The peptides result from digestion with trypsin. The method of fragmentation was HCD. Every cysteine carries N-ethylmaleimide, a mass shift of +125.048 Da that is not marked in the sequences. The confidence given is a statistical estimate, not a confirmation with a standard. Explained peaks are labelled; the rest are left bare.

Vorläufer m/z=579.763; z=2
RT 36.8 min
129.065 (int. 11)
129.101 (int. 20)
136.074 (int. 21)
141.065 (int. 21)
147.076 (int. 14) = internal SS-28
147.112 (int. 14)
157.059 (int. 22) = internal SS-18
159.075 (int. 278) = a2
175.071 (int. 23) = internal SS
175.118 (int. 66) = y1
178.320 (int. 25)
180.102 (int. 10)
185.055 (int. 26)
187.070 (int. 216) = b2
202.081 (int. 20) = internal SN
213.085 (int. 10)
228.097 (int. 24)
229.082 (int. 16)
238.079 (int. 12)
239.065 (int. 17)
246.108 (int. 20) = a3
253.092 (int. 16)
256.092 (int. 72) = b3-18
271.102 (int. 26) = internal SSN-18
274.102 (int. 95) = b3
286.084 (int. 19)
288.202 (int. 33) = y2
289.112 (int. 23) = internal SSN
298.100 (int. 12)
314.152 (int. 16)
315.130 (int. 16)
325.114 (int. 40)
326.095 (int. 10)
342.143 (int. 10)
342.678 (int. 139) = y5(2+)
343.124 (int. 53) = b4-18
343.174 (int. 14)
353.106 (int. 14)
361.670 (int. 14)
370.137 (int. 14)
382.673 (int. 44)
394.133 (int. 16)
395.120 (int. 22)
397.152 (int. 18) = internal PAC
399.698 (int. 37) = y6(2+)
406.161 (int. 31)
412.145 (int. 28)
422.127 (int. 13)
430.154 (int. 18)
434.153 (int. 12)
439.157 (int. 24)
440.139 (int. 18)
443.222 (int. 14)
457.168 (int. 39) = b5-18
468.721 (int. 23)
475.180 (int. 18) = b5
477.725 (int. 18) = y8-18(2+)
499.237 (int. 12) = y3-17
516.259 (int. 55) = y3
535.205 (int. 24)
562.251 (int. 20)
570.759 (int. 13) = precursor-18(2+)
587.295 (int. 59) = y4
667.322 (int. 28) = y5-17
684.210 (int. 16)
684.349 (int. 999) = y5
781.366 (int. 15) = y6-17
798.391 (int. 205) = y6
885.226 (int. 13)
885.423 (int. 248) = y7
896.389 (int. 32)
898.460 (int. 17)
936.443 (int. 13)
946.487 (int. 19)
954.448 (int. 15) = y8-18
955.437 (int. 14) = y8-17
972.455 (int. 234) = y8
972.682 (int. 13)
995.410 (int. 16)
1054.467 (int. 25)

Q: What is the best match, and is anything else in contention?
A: DASSNPACIR (0.99)

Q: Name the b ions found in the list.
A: b2, b3 and b5.

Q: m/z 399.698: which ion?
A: Peak at m/z 399.698, assigned y6(2+): the last 6 residues (NPACIR), charge 2+.

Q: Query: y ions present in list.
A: y1, y2, y3, y4, y5, y6, y7 and y8.

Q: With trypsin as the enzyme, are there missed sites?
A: Zero missed sites.